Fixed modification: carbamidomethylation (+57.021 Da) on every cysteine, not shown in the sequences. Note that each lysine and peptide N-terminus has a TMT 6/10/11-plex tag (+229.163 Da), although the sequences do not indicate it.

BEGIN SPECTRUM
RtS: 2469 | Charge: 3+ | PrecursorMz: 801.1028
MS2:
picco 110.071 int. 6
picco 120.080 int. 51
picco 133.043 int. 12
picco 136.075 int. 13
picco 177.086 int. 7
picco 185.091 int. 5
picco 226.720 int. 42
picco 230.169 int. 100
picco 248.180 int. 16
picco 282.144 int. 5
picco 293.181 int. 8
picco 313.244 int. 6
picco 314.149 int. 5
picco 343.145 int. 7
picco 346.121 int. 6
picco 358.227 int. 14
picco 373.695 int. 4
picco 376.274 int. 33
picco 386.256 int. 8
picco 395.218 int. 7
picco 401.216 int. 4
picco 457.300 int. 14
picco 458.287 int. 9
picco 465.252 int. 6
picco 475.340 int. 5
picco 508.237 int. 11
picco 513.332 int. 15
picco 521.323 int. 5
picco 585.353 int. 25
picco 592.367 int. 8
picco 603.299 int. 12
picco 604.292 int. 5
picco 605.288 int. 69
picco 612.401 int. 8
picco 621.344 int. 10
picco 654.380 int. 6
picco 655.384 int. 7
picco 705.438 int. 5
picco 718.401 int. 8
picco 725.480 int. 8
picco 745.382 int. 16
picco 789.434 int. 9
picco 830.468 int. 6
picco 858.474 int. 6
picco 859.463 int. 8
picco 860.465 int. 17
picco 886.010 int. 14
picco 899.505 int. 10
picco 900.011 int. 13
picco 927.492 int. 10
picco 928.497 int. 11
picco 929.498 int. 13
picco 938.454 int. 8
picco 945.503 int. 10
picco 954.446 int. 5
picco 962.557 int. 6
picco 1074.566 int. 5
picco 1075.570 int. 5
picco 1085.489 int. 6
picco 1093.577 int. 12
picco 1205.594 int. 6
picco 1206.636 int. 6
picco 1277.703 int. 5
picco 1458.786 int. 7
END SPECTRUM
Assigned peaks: 177.086 = y2 +TG; 508.237 = y5 +PSF; 605.288 = y6 +P; 962.557 = y7 +K; 358.227 = b1 +Q; 457.300 = b2 +V; 585.353 = b3 +Q; 745.382 = b4 +C; 858.474 = b5 +I; 945.503 = b6 +S; 927.492 = b6-H2O; 1074.566 = b7-H2O; 830.468 = a5; 282.144 = internal-PPS; 592.367 = internal-AYK; 705.438 = internal-IAYK; 120.080 = immonium F; 133.043 = immonium C(cam); 136.075 = immonium Y; 230.169 = tag ion; 928.497 = b6-H2O isotope; 929.498 = b6-H2O 2nd isotope; 1075.570 = b7-H2O isotope
Assignment: QVQCISFIAYKPPSFTG (99%)
Mods: only the fixed ones
Calculated mass: 2400.2917 Da
Precursor mass error: -2.1 ppm
Intensity explained: 52%
Bonds covered: 10 of 16
Protein match: Ribulose bisphosphate carboxylase small subunit 1A, chloroplastic (RBCS-1A, P10795)
Position in protein: 164-180
Protein's organism: Arabidopsis thaliana
Order not fixed by the main ion series: F7-Y10, P13-F15, T16-G17

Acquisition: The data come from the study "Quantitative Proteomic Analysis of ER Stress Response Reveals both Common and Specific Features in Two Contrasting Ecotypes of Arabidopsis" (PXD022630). This one is from Arabidopsis thaliana. The peptides result from digestion with trypsin. Instrument: Q Exactive (fragmentation by HCD).